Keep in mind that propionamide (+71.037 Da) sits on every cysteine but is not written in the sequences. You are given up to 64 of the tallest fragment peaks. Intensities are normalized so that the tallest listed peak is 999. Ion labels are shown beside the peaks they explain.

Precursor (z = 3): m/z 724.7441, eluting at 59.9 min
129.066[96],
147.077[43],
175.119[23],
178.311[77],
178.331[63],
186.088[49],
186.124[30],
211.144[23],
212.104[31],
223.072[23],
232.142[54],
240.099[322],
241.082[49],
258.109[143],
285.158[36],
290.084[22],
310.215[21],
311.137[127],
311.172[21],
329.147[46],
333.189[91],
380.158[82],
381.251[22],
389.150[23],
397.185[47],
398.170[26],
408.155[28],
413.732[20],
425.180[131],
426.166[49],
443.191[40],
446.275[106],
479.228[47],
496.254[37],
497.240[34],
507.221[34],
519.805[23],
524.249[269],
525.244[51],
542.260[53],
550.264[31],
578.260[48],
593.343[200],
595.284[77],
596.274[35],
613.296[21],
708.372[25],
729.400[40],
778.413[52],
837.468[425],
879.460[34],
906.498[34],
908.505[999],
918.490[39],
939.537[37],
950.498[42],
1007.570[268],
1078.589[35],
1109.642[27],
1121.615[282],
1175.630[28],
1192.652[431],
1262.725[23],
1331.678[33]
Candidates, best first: unidentified
Observed mass: 2171.210 Da

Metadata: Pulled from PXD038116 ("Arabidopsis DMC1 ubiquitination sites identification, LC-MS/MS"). Conditions of this sample: organism: Arabidopsis thaliana; material: recombinant DMC1 protein purified from Escherichia coli; treatment: in vitro ubiquitination assay. The proteins had been digested by trypsin. Recorded on Orbitrap Fusion Lumos.